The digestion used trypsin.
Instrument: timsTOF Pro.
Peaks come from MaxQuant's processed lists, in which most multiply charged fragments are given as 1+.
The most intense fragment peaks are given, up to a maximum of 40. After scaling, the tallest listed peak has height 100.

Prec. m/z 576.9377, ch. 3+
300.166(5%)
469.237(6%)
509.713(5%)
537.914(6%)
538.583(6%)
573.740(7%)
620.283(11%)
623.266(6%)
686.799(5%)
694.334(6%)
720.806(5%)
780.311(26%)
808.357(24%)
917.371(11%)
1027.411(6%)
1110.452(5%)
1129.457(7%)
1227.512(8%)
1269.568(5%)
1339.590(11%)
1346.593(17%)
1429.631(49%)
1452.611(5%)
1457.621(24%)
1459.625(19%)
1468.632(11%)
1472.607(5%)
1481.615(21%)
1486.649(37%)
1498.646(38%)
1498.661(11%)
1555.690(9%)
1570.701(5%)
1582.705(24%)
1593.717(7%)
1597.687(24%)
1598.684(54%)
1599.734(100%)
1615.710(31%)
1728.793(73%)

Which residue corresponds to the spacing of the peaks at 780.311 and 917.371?
Delta = 137.060; match: histidine (H) (residue mass 137.059).

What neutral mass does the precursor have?
1727.791 Da, calculated as (m/z − 1.00728) × 3.

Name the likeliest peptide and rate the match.
LWT[-18.0106]SLQTHC[+57.0215]C[+57.0215]AQNK
Estimated probability: 0.85
Alternatives: LWTS[-18.0106]LQTHC[+57.0215]C[+57.0215]AQNK (confidence 0.05)
The site of the modification is ambiguous.

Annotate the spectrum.
620.283: y5
780.311: y6
917.371: y7
509.713: y8^2
573.740: y9^2
1346.593: y11
1429.631: y12
1615.710: y13
808.357: y13^2
300.166: b2
1468.632: b12
1582.705: b13
1129.457: y9-NH3
1597.687: y13-H2O
1598.684: y13-NH3
1728.793: p